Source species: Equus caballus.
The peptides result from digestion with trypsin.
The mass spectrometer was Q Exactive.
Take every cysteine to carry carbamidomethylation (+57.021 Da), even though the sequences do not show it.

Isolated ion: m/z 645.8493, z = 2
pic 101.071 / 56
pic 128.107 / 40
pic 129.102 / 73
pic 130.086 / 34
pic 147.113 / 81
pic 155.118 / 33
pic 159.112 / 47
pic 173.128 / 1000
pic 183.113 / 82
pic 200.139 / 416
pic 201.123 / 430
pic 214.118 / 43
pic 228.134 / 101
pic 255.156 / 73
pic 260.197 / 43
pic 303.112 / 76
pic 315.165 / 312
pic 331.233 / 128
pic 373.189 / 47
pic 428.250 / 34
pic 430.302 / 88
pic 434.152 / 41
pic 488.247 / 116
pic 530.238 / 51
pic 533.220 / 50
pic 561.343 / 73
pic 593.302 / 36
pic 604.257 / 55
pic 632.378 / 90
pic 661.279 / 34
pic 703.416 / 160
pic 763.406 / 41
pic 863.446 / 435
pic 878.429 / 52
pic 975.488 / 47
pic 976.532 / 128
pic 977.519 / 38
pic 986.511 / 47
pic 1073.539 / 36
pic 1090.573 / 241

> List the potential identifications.
TVNICAAMVALK 0.99

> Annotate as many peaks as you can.
129.10  y1-H2O
130.09  y1-NH3
147.11  y1
173.13  a2
183.11  b2-H2O
200.14  NI-CO internal
201.12  b2
214.12  VN internal
228.13  NI internal
260.20  y2
303.11  CAA internal
315.17  b3
331.23  y3
373.19  AAMV internal
428.25  b4
430.30  y4
434.15  CAAM internal
561.34  y5
632.38  y6
703.42  y7
863.45  y8
976.53  y9
1073.54  y10-NH3
1090.57  y10

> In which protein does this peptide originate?
Adhesion G-protein coupled receptor G2 (ADGRG2, A0A5F5PG86), residues 197 to 208.

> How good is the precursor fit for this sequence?
Calculated m/z: 645.8491; error: +0.4 ppm.